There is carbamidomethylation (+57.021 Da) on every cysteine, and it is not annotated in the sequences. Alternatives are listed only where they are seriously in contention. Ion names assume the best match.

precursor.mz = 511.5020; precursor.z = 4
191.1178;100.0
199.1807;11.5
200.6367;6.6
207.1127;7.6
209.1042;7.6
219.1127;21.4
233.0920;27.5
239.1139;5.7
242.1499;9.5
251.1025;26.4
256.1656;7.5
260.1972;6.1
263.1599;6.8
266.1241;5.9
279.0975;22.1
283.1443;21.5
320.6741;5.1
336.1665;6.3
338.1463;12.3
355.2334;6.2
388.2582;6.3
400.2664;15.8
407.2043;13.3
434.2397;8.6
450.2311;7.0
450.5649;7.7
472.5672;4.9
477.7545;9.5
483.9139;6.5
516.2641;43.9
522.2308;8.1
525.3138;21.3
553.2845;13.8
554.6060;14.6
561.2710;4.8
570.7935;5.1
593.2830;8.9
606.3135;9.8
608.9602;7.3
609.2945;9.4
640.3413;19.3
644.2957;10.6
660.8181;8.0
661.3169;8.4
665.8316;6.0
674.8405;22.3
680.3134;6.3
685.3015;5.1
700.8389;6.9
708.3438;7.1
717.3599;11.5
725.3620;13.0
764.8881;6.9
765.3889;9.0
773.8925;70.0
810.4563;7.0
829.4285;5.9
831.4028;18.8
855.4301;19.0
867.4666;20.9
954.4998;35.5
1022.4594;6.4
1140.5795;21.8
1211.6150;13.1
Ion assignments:
260.1972  y2+ +LK
388.2582  y3+ +Q
525.3138  y4+ +H
263.1599  y4++
640.3413  y5+ +D
320.6741  y5++
867.4666  y8+ +GGL
434.2397  y8++
954.4998  y9+ +S
477.7545  y9++
1140.5795  y10+ +W
570.7935  y10++
1211.6150  y11+ +A
606.3135  y11++
674.8405  y12++ +H
450.2311  y12+++
725.3620  y13++ +T
483.9139  y13+++
773.8925  y14++ +P
516.2641  y14+++
831.4028  y15++ +D
554.6060  y15+++
608.9602  y16+++ +Y
219.1127  b2+ +AF
665.8316  y12-H2O++
764.8881  y14-H2O++
191.1178  a2+
209.1042  int HA
239.1139  int TH
242.1499  int QL
251.1025  int YD-CO
266.1241  int HQ
279.0975  int YD
336.1665  int PTH
407.2043  int PTHA
593.2830  int PTHAW
680.3134  int PTHAWS
450.5649  y12+++ isotope
609.2945  y16+++ isotope
765.3889  y14-H2O++ isotope
Ranked matches:
#1 AFYDPTHAWSGGLDHQLK | 99%
Theoretical neutral mass: 2041.9646 Da | Precursor mass error: +7.0 ppm | Explained intensity: 73% | Cleavages seen: 13 of 17 | Protein's organism: Homo sapiens | Order taken from the database: A1-F2, G11-L13, L17-K18

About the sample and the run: Derived from Homo sapiens. Conditions of this sample: run type: fraction series; material: cell lysate tryptic digest; method: 2D SCX-RP UHPLC-MS/MS, long gradients; fraction: SCX 100 mM salt step. The fragments were produced by HCD.